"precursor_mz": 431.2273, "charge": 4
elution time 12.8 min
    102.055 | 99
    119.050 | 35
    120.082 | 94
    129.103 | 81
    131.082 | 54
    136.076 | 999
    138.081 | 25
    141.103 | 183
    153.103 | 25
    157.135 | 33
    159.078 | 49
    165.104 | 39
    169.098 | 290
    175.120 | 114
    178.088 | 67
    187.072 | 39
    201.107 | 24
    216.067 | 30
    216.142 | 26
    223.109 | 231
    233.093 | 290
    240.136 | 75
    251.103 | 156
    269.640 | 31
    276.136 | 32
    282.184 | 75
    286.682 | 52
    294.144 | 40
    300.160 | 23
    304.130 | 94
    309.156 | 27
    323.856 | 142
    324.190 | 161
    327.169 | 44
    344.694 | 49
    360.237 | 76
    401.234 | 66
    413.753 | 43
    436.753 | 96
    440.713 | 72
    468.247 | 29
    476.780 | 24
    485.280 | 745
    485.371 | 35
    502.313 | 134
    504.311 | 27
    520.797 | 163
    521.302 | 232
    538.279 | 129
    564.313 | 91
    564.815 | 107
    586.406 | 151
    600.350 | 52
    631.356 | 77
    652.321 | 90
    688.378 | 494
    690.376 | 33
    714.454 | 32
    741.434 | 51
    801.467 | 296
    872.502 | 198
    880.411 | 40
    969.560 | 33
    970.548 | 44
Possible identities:
1. TGSRVVLEPMNPHER (probable)
Elemental formula: C72H120N24O23S
Monoisotopic mass: 1720.8679 Da
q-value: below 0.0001
Species: Acididesulfobacillus acetoxydans
Order taken from the database: T1-G2, S3-V6, L7-E8, P9-M10, P12-E14
Fragment ions:
ion	m/z
imm E	102.06
a2	131.08
b2	159.08
y1	175.12
y4++	269.64
y7+++	294.14
y7++	440.71
y4	538.28
b6	600.35
y5	652.32
y7	880.41
Apparently also in the isolation window: YSAPALGEAAGKR [z=3] - b2 251.10, y3 360.24, y5 502.31, y6 631.36, y7 688.38, y8 801.47, y9 872.50, y10 969.56

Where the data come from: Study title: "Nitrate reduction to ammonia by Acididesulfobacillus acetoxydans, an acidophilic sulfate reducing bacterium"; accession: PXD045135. The sample derives from Acididesulfobacillus acetoxydans. The sample: strain: DSM 29876; material: cells; medium: anoxic basal medium with glycerol and yeast extract; time: mid-exponential phase; treatment: sulfate as electron acceptor (20 mM sulfate). Enzyme used for proteolysis: trypsin. Recorded with HCD fragmentation (instrument: Orbitrap Exploris 480).